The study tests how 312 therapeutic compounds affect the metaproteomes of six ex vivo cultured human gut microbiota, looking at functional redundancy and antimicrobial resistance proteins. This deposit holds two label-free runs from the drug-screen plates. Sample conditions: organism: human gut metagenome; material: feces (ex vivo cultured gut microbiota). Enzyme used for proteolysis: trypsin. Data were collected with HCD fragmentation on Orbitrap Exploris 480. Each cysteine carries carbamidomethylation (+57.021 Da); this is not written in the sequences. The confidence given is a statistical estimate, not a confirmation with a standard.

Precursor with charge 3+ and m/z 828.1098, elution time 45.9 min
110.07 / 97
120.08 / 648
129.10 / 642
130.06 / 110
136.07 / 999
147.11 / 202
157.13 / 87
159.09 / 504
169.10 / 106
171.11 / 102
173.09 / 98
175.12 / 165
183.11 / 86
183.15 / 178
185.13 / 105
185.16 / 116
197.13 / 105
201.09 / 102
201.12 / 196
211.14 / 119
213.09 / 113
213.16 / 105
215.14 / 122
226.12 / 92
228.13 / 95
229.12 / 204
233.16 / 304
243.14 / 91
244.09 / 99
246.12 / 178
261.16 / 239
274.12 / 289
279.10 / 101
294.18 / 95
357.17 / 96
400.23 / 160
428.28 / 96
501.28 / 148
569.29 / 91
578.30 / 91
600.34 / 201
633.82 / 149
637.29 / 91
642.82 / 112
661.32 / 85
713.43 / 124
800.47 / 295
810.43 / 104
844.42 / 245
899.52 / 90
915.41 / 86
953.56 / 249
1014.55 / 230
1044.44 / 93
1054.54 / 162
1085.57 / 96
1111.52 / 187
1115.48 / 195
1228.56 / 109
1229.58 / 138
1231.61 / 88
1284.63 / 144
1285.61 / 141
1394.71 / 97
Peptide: ALTGRDETPITELADVSIVTPAGR
How sure: 99%
Modified residues: none | Intensity explained: 24% | Measured neutral mass: 2481.308 Da | Termini: one end was not made by the enzyme
Peak labels:
157.13  a2
175.12  y1
185.13  b2
226.12  int. PAG
400.23  y4
501.28  y5
569.29  b11-H2O++
578.30  b11++
600.34  y6
633.82  b12-H2O++
642.82  b12++
713.43  y7
800.47  y8
844.42  b8
899.52  y9
1014.55  y10
1054.54  b10
1284.63  b12